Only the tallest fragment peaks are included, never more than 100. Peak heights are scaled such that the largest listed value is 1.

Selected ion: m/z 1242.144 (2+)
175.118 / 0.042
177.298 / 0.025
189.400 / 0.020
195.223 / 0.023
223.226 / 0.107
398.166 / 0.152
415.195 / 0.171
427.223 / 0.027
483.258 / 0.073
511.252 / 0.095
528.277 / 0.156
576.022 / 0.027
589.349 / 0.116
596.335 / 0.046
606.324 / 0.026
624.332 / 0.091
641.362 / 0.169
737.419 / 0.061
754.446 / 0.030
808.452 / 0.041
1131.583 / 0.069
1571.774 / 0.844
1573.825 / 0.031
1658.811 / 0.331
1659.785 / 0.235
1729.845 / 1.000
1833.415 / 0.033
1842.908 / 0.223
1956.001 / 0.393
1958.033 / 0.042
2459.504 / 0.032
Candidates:
1. TGANAILIASPEVDQAVEDMLVAR, probability 0.90
Chemical formula: C106H179N29O37S
Matched intensity: 80%
Bonds covered: 9 of 23
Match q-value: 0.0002
Observed mass: 2482.273 Da
Residues the ladder does not order: T1-A5, P11-D14, Q15-D19, M20-A23
Peak identities: 175.12 (y1), 398.17 (b5-NH3), 415.20 (b5), 511.25 (b6-NH3), 528.28 (b6), 589.35 (y5), 624.33 (b7-NH3), 641.36 (b7), 737.42 (b8-NH3), 754.45 (b8), 808.45 (b9-NH3), 1131.58 (y10), 1571.77 (y14), 1658.81 (y15), 1729.85 (y16), 1956.00 (y18)

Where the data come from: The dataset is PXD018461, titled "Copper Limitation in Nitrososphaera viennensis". Sample from Nitrososphaera viennensis EN76. The sample: strain: EN76; material: cells; treatment: copper limitation (TETA chelator); time: 13 days; extract: TRIzol protein extract. Digested with trypsin. Analysis was carried out on Q Exactive Plus. Charge deconvolution was applied to those fragments whose charge was readable.